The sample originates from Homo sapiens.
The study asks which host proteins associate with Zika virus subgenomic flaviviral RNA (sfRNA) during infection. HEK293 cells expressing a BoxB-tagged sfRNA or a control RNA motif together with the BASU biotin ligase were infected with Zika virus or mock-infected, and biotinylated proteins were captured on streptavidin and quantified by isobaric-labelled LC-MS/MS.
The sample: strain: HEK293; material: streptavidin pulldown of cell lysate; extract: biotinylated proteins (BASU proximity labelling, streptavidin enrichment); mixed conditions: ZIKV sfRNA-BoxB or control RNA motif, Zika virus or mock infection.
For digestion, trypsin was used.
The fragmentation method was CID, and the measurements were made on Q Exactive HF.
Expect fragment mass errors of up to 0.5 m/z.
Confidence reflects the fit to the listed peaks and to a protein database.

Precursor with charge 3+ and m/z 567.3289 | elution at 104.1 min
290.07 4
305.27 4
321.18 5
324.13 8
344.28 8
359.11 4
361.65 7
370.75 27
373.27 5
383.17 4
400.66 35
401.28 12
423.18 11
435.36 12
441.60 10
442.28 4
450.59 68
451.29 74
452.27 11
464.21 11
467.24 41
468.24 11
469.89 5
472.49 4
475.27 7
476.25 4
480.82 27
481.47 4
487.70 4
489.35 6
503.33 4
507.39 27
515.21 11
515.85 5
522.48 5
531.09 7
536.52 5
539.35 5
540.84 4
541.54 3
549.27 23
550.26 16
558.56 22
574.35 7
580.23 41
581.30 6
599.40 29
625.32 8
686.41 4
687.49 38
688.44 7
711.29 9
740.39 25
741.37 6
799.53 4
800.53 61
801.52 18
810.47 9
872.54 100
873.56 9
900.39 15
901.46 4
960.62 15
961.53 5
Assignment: [TMTpro]-VVALIC[Carbamidomethyl]C[Carbamidomethyl]EK[TMTpro], secure
Calculated mass: 1698.9658 Da | Share of listed intensity explained: 58% | Bond coverage: 7 of 8 | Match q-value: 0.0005 | Species: Homo sapiens | Order not shown by the fragments: V1-V2
Explained peaks: y1 (451.29); y2 (580.23); y3 (740.39); y3^2 (370.75); y4 (900.39); y4^2 (450.59); y5^2 (507.39); y7^2 (599.40); b2 (503.33); b3 (574.35); b4 (687.49); b4^2 (344.28); b5 (800.53); b5^2 (400.66); b6 (960.62); b6^2 (480.82); b8^2 (625.32); a2 (475.27); y1+i (452.27); y2+i (581.30); b4+i (688.44); y3+i (741.37); b5+i (801.52); y4+i (901.46); b6+i (961.53)